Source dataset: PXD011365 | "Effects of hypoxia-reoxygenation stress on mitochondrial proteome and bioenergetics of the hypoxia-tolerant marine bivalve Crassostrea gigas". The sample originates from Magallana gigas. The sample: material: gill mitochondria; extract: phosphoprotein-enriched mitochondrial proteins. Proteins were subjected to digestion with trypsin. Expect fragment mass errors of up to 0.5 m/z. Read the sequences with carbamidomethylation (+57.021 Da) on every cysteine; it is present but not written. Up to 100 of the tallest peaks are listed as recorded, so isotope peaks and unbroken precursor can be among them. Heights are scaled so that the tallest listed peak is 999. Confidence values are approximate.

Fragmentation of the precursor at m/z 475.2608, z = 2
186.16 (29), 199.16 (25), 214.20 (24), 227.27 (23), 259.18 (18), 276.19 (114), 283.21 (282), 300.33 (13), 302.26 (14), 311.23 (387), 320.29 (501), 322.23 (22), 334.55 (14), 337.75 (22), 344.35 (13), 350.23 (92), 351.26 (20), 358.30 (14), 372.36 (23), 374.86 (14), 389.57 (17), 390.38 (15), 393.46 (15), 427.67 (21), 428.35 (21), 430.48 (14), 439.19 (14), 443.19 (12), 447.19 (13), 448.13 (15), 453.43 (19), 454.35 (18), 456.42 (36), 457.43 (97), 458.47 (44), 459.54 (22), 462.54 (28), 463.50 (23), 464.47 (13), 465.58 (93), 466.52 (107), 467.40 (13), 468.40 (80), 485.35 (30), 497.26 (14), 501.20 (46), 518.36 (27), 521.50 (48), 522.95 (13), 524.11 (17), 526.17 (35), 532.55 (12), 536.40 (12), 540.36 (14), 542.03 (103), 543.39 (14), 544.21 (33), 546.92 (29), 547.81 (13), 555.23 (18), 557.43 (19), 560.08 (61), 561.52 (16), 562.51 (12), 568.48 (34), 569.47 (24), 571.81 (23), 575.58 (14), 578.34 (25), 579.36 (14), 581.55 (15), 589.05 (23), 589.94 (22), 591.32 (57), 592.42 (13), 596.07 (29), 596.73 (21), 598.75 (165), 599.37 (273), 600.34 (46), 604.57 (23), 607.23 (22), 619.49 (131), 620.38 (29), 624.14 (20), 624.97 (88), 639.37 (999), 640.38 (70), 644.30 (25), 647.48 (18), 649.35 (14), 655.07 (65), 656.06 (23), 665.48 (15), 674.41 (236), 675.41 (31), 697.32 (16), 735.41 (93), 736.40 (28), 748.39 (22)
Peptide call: YFPGIPGAK (confidence 99%)
PTMs: none; Theoretical neutral mass: 948.5069 Da; Mass error: +0.2 ppm; From protein: Uncharacterized protein (CGI_10024026, K1Q0U6); Residues: 58-66; Protein's organism: Magallana gigas; Measured neutral mass: 948.507 Da; Residues the ladder does not order: Y1-F2, P3-G4, P6-K9
Peak labels:
y7	639.37
y7 2+	320.29
b2	311.23
a2	283.21
prec-H2O 2+	466.52
y5-NH3	468.40
y7 13C	640.38
y5	485.35
b5	578.34
y4	372.36